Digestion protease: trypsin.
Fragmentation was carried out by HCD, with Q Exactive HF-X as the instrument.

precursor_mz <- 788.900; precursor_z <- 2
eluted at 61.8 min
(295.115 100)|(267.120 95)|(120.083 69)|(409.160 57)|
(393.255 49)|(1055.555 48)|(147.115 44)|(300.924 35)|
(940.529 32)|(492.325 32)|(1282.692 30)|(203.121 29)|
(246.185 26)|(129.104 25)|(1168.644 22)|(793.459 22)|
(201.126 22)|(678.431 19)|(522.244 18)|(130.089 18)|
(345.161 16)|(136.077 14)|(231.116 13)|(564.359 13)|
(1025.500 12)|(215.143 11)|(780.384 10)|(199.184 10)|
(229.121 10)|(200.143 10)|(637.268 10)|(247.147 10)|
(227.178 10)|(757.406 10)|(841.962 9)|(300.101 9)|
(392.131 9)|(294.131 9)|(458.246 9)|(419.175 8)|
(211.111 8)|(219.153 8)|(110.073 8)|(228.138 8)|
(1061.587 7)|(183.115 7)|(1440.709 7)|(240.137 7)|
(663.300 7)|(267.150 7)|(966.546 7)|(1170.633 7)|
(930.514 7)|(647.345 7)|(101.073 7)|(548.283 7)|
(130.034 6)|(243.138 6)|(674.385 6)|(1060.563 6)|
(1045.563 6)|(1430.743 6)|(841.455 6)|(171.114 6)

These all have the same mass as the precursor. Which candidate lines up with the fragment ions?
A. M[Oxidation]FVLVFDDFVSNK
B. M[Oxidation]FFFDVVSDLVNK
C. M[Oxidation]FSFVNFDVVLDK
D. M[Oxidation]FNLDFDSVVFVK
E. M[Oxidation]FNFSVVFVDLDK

M[Oxidation]FNLDFDSVVFVK (D).

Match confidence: almost certain
Peaks accounted for: Imm-F 120.083 | y1-H2O+ 129.104 | y1-NH3+ 130.089 | y1+ 147.115 | int NL-CO 200.143 | int LD-CO 201.126 | int VF-CO 219.153 | int NL 228.138 | int LD 229.121 | b2-CH4SO+ 231.116 | y2+ 246.185 | int VF 247.147 | a2+ 267.120 | b2+ 295.115 | b3-CH4SO+ 345.161 | b3-NH3+ 392.131 | y3+ 393.255 | b3+ 409.160 | b4-CH4SO+ 458.246 | y4+ 492.325 | b4+ 522.244 | b5+ 637.268 | y6+ 678.431 | precursor-NH3++ 780.384 | y7+ 793.459 | y8+ 940.529 | y9+ 1055.555 | y10+ 1168.644 | y11+ 1282.692